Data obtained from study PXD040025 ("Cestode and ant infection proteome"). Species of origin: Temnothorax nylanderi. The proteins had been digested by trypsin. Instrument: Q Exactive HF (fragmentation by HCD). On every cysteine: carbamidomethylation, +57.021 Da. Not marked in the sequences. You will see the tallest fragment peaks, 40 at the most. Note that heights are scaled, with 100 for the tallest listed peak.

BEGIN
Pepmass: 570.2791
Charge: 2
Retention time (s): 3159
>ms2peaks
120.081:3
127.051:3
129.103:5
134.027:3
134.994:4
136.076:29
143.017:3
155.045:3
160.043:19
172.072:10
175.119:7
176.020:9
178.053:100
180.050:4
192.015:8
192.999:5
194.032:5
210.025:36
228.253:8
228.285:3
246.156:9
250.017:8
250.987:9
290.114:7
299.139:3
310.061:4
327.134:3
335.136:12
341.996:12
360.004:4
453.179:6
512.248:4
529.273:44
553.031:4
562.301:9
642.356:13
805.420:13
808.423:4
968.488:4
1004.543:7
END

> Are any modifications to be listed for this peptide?
No reportable modification.

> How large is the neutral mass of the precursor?
1138.544 Da; that is (m/z − 1.00728) times 2.

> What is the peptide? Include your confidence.
GNYYIPGEAR (prob. 0.99)

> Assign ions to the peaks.
Y immonium at 136.076; b2-NH3 at 155.045; b2 at 172.072; y1 at 175.119; y2 at 246.156; b3 at 335.136; y5-NH3 at 512.248; y5 at 529.273; y6 at 642.356; y7 at 805.420; y8 at 968.488

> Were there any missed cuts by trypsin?
No site was missed.